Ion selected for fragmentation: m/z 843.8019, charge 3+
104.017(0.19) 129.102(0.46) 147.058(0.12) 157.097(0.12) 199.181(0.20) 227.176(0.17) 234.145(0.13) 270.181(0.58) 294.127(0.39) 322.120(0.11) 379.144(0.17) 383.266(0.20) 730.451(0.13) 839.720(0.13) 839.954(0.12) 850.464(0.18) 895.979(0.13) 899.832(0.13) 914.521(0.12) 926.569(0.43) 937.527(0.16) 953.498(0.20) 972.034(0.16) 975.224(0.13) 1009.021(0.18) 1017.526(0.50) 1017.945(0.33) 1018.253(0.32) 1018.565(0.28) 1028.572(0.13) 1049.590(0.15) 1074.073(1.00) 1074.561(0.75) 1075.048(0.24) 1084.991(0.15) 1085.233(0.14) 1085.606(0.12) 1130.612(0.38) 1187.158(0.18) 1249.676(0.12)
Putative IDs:
  GVLILQDLEEAKKELASMLVDSK - 0.90
Elemental formula: C111H193N27O37S | Intensity explained: 53% | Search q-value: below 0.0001 | Source protein: Phosphoribosylamine--glycine ligase (purD, F0RHE9) | Protein positions: 158-180 | Species: Cellulophaga lytica
Fragment annotation: 1074.073 = y19++; 1074.561 = y10-H2O; 270.181 = b3; 1017.526 = y18++; 129.102 = a2; 1130.612 = y20++; 199.181 = int LI-CO; 383.266 = b4; 953.498 = y17++; 1187.158 = y21++; 1009.021 = y18-NH3++; 227.176 = int LI; 234.145 = y2; 895.979 = y16++; 157.097 = b2

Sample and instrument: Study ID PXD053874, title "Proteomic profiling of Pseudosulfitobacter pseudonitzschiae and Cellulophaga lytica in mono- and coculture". Species listed for the study: Cellulophaga lytica and Pseudosulfitobacter pseudonitzschiae. Recorded for this sample: material: cells from agar colonies; medium: RMAR agar (1.2% agar). Cleaved with trypsin. These are HCD spectra acquired on Orbitrap Exploris 480.